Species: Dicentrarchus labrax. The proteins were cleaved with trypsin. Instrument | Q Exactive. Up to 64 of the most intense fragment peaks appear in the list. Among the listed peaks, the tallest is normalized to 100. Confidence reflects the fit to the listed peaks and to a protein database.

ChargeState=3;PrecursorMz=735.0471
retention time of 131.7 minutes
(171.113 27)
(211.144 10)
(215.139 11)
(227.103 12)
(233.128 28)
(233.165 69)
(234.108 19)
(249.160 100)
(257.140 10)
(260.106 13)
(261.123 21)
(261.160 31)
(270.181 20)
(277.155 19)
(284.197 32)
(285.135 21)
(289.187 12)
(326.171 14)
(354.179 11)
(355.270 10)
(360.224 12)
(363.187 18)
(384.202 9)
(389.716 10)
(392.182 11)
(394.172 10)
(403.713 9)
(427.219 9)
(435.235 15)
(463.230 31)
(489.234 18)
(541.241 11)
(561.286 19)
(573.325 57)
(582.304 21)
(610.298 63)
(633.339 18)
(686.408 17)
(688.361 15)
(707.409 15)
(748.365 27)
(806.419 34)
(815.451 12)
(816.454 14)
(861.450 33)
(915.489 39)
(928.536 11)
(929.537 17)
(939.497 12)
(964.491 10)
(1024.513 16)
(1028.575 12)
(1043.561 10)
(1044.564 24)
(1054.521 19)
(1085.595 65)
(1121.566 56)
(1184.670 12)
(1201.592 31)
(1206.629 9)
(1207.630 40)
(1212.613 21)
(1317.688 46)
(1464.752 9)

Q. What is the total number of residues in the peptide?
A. The peptide is 19 residues long.

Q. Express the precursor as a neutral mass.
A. 2202.119 Da, calculated as (m/z − 1.00728) × 3.

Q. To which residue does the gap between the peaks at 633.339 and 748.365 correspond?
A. A difference of 115.026 is observed; it matches aspartate (D), residue mass 115.027.

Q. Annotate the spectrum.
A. 249.16 is a2 | 610.30 is internal PEVHF | 1121.57 is y10 | 1317.69 is y12 | 861.45 is y8 | 463.23 is internal PEVH | 748.37 is y7 | 277.16 is b2 | 561.29 is y10 2+ | 633.34 is y6 | 489.23 is internal YPEV | 1024.51 is y9 | 326.17 is internal PEV | 360.22 is y4 | 289.19 is y3 | 392.18 is internal YLD | 384.20 is internal VHF | 1464.75 is y13

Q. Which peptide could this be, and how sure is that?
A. LYPEVHFPVPYLDC[+57.0215]LAAAK
Chance of being right: 0.99

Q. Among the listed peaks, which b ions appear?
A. b2.

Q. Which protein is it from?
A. Tumor necrosis factor ligand superfamily member 10 (A0A8C4H9Z6), residues 154 to 172.